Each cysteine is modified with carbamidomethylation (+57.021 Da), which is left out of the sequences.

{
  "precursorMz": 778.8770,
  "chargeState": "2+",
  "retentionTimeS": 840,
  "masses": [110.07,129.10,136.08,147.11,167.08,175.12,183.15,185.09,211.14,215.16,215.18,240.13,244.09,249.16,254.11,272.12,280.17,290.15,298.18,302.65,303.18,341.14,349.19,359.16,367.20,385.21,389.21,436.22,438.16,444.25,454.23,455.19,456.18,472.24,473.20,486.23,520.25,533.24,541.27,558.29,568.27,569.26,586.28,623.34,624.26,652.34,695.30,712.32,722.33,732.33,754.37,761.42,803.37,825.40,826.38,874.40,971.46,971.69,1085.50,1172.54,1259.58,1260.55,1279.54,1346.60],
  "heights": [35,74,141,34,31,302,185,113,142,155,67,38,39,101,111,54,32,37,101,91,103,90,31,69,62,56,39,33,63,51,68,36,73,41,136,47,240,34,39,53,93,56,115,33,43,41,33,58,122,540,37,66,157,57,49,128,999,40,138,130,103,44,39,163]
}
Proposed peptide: LPSSSNPAAPDMVDR, probability 0.99
Error: +6.0 ppm
Matched intensity: 72%
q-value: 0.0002
Fragment annotation:
  175.12 y1
  290.15 y2
  389.21 y3
  520.25 y4
  732.33 y6
  803.37 y7
  874.40 y8
  971.46 y9
  486.23 y9(2+)
  1085.50 y10
  1172.54 y11
  1346.60 y13
  722.33 y14(2+)
  211.14 b2
  298.18 b3
  385.21 b4
  472.24 b5
  586.28 b6
  754.37 b8
  825.40 b9
  280.17 b3-18
  367.20 b4-18
  454.23 b5-18
  568.27 b6-18
  183.15 a2
  444.25 a5
  558.29 a6
  167.08 int(PS-18)
  185.09 int(PS)
  240.13 int(PAA)
  254.11 int(PSS-18)
  272.12 int(PSS)
  359.16 int(PSSS)
  473.20 int(PSSSN)

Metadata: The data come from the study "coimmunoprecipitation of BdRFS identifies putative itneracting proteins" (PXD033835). The sample material stems from Brachypodium distachyon. The peptides result from digestion with trypsin. Data were collected with HCD fragmentation on Q Exactive HF.